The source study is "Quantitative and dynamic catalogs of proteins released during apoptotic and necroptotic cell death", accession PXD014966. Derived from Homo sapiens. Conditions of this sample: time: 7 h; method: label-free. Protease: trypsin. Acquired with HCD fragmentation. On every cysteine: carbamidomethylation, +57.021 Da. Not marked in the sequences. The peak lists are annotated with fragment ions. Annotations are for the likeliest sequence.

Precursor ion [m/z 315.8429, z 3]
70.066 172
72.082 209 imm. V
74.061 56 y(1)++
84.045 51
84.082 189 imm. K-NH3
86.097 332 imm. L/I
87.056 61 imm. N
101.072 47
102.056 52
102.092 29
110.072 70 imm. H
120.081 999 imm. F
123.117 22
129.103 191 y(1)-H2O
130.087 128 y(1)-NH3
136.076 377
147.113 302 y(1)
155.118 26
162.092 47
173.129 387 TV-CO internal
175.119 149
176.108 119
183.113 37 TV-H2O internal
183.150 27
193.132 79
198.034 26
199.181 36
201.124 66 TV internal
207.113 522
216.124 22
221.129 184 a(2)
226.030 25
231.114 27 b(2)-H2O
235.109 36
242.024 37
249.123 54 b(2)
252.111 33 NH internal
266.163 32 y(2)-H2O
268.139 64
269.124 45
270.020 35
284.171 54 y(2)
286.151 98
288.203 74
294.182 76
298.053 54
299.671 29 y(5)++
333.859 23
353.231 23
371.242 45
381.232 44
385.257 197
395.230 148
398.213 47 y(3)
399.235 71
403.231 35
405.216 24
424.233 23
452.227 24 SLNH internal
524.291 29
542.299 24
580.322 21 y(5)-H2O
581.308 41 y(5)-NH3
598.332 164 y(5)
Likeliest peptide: FTVSLNHK - 0.99
Chemical formula: C43H68N12O12 | Precursor error: -1.2 ppm | Share of listed intensity explained: 55% | Backbone bonds with an ion: 5 of 7 | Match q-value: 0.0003 | From protein: Arf-GAP with coiled-coil, ANK repeat and PH domain-containing protein 1 (ACAP1, Q15027) | Location: 83-90 | Observed mass: 944.507 Da